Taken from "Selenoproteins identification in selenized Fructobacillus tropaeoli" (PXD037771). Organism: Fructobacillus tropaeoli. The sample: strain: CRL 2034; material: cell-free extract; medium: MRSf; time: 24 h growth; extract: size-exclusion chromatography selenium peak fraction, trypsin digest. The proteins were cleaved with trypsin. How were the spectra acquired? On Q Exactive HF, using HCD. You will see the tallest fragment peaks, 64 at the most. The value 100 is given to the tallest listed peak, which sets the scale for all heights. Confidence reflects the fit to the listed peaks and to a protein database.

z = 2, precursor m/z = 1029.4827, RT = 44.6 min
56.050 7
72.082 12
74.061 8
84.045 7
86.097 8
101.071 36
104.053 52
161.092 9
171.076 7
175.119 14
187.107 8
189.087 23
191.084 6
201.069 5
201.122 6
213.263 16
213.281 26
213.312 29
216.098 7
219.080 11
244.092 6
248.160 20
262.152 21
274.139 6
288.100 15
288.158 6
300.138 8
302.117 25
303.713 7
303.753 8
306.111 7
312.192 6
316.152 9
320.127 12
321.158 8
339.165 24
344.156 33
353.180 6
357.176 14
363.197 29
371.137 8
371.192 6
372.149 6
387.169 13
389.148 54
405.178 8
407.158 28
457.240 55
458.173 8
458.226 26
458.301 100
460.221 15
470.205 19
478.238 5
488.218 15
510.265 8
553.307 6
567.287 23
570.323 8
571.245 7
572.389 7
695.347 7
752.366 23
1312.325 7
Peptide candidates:
1) TSMSVSLDQQTGAGGAGFTSR - secure
PTMs: none
Elemental formula: C83H136N26O33S
Precursor mass error: +1.2 ppm
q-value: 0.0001
From protein: GTPase HflX (hflX, A0A3F3H2F8)
Location: 144-164
Species: Fructobacillus tropaeoli
Residues the ladder does not order: T1-S2, V5-A13, G15-A16
Interpreted peaks:
56.050 7 ?
72.082 12 imm(V)
74.061 8 a_1
84.045 7 imm(Q-NH3)
86.097 8 imm(L/I)
101.071 36 imm(Q)
104.053 52 imm(M)
161.092 9 a_2
171.076 7 b_2-H2O
175.119 14 y_1
187.107 8 ?
189.087 23 b_2
191.084 6 ?
201.069 5 ?
201.122 6 ?
213.263 16 ?
213.281 26 ?
213.312 29 ?
216.098 7 ?
219.080 11 ?
244.092 6 ?
248.160 20 ?
262.152 21 y_2
274.139 6 internal-SVS
288.100 15 internal-SMS-H2O
288.158 6 ?
300.138 8 ?
302.117 25 b_3-H2O
303.713 7 ?
303.753 8 ?
306.111 7 internal-SMS
312.192 6 ?
316.152 9 internal-SLD
320.127 12 b_3
321.158 8 ?
339.165 24 ?
344.156 33 ?
353.180 6 ?
357.176 14 internal-LDQ
363.197 29 y_3
371.137 8 ?
371.192 6 ?
372.149 6 internal-DQQ
387.169 13 ?
389.148 54 b_4-H2O
405.178 8 internal-SMSV
407.158 28 b_4
457.240 55 ?
458.173 8 ?
458.226 26 ?
458.301 100 ?
460.221 15 ?
470.205 19 ?
478.238 5 ?
488.218 15 b_5-H2O
510.265 8 y_4
553.307 6 ?
567.287 23 y_5
570.323 8 ?
571.245 7 ?
572.389 7 ?
695.347 7 y_7
752.366 23 y_8
1312.325 7 ?